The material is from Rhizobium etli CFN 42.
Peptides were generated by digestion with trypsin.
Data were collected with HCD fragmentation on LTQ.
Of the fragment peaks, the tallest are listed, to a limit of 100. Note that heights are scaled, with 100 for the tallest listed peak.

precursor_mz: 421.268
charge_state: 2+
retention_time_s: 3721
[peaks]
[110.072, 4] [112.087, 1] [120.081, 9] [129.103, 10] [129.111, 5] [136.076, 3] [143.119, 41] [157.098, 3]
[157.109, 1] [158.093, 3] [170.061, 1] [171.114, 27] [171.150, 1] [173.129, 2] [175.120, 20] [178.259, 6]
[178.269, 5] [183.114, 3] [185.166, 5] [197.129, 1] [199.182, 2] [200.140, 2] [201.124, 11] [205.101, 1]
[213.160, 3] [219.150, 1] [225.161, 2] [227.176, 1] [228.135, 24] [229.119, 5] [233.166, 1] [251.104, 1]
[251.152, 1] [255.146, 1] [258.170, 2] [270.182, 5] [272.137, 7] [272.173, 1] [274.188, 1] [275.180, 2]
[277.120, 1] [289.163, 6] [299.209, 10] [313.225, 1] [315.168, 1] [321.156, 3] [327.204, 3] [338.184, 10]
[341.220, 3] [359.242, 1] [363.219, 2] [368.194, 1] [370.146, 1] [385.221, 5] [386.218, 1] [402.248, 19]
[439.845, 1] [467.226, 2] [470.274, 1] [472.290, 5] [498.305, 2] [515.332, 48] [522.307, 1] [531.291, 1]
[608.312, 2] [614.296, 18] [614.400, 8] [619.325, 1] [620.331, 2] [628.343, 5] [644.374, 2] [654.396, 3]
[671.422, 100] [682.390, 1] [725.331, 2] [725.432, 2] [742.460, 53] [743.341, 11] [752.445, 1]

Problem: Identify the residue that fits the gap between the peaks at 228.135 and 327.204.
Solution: The residue matching the gap of 99.069 is valine (V), residue mass 99.068.

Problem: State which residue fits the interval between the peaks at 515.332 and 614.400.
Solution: Observed 99.068, residue mass 99.068, matched to valine (V).

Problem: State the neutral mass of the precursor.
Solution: 840.521 Da, which is the difference m/z − 1.00728 multiplied by 2.

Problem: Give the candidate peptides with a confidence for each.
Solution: {"VAGVILNR": "99%"}

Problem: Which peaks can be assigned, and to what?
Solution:
  175.120 y1
  289.163 y2
  402.248 y3
  515.332 y4
  258.170 y4^2+
  614.400 y5
  671.422 y6
  742.460 y7
  171.114 b2
  228.135 b3
  327.204 b4
  157.109 y1-H2O
  158.093 y1-NH3
  272.137 y2-NH3
  385.221 y3-NH3
  498.305 y4-NH3
  654.396 y6-NH3
  725.432 y7-NH3
  363.219 y7-NH3^2+
  143.119 a2
  200.140 a3
  299.209 a4
  129.103 internal GV-CO
  157.098 internal GV
  185.166 internal VI-CO
  199.182 internal IL-CO
  213.160 internal VI
  227.176 internal IL
  270.182 internal GVI
  341.220 internal ILN
  112.087 R-NH3 immonium

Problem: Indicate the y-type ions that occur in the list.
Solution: y1, y2, y3, y4, y5, y6 and y7.

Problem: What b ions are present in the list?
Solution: b2, b3 and b4.